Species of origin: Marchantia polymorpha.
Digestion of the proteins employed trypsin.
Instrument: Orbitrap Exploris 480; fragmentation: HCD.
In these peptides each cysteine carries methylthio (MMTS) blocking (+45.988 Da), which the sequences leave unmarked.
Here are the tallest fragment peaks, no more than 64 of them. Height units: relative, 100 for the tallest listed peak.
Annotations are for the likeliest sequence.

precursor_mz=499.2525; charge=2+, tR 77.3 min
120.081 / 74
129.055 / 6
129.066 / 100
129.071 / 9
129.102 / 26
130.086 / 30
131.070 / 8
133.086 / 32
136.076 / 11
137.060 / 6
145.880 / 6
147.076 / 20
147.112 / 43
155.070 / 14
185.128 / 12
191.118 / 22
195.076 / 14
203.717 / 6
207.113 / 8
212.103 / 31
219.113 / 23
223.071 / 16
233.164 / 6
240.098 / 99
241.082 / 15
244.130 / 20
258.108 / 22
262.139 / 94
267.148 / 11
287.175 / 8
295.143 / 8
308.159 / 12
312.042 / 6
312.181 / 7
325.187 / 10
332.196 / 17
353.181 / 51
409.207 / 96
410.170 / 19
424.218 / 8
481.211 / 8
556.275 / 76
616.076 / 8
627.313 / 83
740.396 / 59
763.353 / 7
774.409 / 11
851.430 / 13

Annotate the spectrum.
147.112 = y1 | 262.139 = y2 | 409.207 = y3 | 556.275 = y4 | 627.313 = y5 | 740.396 = y6 | 258.108 = b2 | 129.102 = y1-H2O | 130.086 = y1-NH3 | 244.130 = y2-H2O | 851.430 = y7-NH3 | 240.098 = b2-H2O | 241.082 = b2-NH3 | 353.181 = b3-H2O | 424.218 = b4-H2O | 185.128 = int(LA) | 191.118 = int(AF-CO) | 219.113 = int(AF) | 267.148 = int(FF-CO) | 295.143 = int(FF) | 332.196 = int(LAF) | 410.170 = int(FFD) | 481.211 = int(AFFD) | 120.081 = F immonium

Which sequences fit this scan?
EQLAFFDK [secure]

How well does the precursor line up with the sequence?
The expected m/z is 499.2531, making the error -1.2 ppm.